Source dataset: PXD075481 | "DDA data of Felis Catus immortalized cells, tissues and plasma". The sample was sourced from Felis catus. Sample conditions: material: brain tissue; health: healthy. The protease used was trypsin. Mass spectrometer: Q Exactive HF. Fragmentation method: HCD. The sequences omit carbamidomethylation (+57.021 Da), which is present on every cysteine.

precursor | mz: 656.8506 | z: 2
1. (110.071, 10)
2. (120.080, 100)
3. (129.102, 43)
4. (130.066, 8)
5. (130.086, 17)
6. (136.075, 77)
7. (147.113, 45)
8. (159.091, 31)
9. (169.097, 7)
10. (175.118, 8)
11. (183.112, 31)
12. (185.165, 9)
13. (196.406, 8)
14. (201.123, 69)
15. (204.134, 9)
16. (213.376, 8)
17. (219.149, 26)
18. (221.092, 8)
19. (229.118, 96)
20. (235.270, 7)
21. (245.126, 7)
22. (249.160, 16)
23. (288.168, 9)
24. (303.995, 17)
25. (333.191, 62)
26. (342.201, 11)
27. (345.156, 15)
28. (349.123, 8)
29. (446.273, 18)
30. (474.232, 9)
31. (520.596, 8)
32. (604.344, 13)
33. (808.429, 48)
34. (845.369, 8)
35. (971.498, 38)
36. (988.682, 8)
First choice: IDIYGFSALWK [near certain, 99%]
PTMs: none | Molecular formula: C65H93N13O16 | Calculated mass: 1311.6863 Da | Precursor error: +0.2 ppm | Intensity explained: 74% | Cleavages seen: 7 of 10 | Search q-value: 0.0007 | From protein: Peflin (LGALS3, A0ABI8A6P9) | Species: Felis catus | Order not shown by the fragments: I1-D2, G5-F6, S7-A8
Assignments:
1. (110.071, 10) n/a
2. (120.080, 100) immonium F
3. (129.102, 43) y1-H2O+
4. (130.066, 8) n/a
5. (130.086, 17) y1-NH3+
6. (136.075, 77) immonium Y
7. (147.113, 45) y1+
8. (159.091, 31) immonium W
9. (169.097, 7) n/a
10. (175.118, 8) n/a
11. (183.112, 31) n/a
12. (185.165, 9) n/a
13. (196.406, 8) n/a
14. (201.123, 69) a2+
15. (204.134, 9) n/a
16. (213.376, 8) n/a
17. (219.149, 26) n/a
18. (221.092, 8) internal-YG
19. (229.118, 96) b2+
20. (235.270, 7) n/a
21. (245.126, 7) n/a
22. (249.160, 16) n/a
23. (288.168, 9) n/a
24. (303.995, 17) n/a
25. (333.191, 62) y2+
26. (342.201, 11) b3+
27. (345.156, 15) n/a
28. (349.123, 8) n/a
29. (446.273, 18) y3+
30. (474.232, 9) n/a
31. (520.596, 8) n/a
32. (604.344, 13) y5+
33. (808.429, 48) y7+
34. (845.369, 8) n/a
35. (971.498, 38) y8+
36. (988.682, 8) n/a